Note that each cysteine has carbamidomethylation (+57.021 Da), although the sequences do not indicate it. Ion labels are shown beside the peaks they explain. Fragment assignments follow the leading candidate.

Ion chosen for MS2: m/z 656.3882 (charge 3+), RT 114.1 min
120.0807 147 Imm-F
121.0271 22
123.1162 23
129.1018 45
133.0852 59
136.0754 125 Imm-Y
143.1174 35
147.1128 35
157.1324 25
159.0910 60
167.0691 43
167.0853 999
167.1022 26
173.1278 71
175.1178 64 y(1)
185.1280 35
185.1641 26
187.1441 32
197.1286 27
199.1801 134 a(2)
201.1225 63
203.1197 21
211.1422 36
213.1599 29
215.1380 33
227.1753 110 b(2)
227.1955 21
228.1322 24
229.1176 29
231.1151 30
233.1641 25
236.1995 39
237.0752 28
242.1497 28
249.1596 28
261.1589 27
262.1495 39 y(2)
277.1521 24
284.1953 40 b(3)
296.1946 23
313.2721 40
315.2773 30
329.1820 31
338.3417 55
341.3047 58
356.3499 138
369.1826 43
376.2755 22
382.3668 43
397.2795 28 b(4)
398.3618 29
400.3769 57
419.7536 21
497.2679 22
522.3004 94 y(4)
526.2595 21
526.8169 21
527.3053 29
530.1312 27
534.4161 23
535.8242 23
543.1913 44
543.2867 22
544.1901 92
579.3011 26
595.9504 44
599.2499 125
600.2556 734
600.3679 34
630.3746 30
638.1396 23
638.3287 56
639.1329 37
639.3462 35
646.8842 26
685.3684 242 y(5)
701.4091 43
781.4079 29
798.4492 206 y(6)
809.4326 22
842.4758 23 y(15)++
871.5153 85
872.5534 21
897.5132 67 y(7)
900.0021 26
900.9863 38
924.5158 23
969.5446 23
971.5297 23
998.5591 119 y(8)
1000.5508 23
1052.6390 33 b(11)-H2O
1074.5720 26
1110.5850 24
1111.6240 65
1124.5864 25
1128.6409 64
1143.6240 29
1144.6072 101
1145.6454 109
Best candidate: ILGITSVTAITVLYFLSR
Confidence: high, 99%
Precursor mass error: -3.8 ppm
Intensity explained: 23%
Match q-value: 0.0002
Protein: Heme A synthase COX15 (COX15, Q7KZN9)
Order taken from the database: T5-I10, F15-L16

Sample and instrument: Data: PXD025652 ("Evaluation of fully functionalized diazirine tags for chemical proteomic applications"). Biological source: Homo sapiens. enzyme=trypsin. MS instrument: Orbitrap Fusion Lumos | fragmentation: HCD.